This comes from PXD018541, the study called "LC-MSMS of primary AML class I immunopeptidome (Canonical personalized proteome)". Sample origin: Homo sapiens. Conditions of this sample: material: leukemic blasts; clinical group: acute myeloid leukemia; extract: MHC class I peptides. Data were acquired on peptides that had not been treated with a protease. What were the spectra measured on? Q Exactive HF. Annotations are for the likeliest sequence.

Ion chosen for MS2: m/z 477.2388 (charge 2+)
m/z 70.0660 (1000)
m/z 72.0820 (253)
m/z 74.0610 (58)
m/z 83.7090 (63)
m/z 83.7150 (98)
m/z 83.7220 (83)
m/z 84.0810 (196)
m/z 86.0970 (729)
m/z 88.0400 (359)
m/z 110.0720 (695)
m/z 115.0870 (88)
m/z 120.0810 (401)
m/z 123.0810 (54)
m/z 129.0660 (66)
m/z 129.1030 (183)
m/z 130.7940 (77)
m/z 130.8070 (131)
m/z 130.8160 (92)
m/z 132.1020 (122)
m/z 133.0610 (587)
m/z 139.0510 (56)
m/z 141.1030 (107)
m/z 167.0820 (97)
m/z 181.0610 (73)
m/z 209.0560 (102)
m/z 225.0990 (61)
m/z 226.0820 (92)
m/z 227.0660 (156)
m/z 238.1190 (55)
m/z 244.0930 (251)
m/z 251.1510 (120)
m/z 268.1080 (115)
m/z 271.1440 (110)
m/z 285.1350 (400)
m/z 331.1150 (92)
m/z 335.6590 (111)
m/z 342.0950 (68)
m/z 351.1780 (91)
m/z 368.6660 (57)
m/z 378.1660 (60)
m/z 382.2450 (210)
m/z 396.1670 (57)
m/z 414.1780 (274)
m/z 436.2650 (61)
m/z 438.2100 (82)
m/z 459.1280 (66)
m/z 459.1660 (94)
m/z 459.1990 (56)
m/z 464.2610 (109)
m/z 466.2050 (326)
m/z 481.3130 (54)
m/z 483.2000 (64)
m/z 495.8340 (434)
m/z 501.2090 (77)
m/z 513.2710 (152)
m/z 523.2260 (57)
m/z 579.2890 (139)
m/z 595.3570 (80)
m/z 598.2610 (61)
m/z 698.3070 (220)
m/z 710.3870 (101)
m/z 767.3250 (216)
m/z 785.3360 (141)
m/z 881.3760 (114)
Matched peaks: immonium L/I at 86.0970; immonium H at 110.0720; a1 at 88.0400; immonium V at 72.0820; b2 at 244.0930; y3 at 382.2450; b2-NH3 at 227.0660; y1 at 132.1020; y7 at 710.3870; b2-H2O at 226.0820; internal GGVH at 351.1780; y6 at 595.3570; b3-NH3 at 342.0950; y4 at 481.3130
Peptide: DQDGGVHIL [0.99]
Mods: none | Calculated monoisotopic mass: 952.4614 Da | Backbone bonds with an ion: 5 of 8 | Protein: Nuclear pore membrane glycoprotein 210 (NUP210, Q8TEM1) | Location: 430-438 | Taxon: Homo sapiens | Measured neutral mass: 952.463 Da